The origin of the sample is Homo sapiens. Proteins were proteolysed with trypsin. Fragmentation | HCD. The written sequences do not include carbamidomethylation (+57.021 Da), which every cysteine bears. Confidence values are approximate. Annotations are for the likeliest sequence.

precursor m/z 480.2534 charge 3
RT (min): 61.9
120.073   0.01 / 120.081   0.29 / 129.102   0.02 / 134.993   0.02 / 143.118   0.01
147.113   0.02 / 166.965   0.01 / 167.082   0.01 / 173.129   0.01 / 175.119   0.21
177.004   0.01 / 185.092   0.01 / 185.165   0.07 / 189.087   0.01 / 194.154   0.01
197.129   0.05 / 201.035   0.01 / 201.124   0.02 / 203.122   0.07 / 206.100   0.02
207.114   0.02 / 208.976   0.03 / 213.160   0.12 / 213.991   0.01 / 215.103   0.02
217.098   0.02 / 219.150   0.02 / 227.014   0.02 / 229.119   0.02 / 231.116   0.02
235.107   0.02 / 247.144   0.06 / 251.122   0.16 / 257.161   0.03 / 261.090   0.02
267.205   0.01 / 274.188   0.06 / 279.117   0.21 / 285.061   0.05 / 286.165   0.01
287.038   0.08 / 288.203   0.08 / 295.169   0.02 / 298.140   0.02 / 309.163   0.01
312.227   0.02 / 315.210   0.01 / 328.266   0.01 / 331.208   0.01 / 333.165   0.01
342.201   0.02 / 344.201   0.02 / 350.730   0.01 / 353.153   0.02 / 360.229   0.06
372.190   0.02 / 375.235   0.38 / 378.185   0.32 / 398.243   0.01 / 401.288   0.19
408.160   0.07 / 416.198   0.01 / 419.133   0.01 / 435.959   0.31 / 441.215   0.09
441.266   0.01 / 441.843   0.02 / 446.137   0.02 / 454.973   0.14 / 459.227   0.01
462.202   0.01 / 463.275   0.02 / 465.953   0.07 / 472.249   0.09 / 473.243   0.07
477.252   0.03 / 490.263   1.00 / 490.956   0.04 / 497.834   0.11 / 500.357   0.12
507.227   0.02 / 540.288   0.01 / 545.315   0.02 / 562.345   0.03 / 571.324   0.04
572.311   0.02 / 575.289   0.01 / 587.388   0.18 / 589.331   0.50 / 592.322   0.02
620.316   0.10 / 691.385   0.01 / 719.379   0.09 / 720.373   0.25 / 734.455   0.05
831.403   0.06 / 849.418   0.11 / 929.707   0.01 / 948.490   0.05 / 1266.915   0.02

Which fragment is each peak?
120.08 imm. F | 173.13 internal TV-CO | 175.12 y1 | 185.17 internal VL-CO | 201.12 internal TV | 203.12 internal MV-CO | 213.16 internal VL | 215.10 internal VD | 219.15 internal FV-CO | 229.12 internal VE | 231.12 internal MV | 247.14 internal FV | 251.12 a2 | 257.16 y2-NH3 | 261.09 internal EM | 274.19 y2 | 279.12 b2 | 286.17 y5-H2O^2 | 295.17 y5^2 | 312.23 internal VLV | 342.20 internal LVE | 360.23 internal FVL | 375.24 y3 | 378.19 b3 | 459.23 internal VEMV | 472.25 y4-H2O | 473.24 internal LVEM | 490.26 y4 | 571.32 y5-H2O | 572.31 y5-NH3 | 589.33 y5 | 691.39 a6 | 719.38 b6 | 720.37 y6 | 831.40 y7-H2O | 849.42 y7 | 948.49 y8

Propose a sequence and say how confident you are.
  MFVLVEMVDTVR: secure, 99%

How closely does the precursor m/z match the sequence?
Calculated m/z 480.2526 implies an error of +1.6 ppm.

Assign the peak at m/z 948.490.
m/z 948.490 corresponds to y8, i.e. the last 8 residues (VEMVDTVR), charge 1+.

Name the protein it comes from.
DNA-directed RNA polymerase III subunit RPC8 (POLR3H, Q9Y535), residues 1 to 12.

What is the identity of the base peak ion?
Peak m/z 490.263 -> y4: the last 4 residues (DTVR), charge 1+.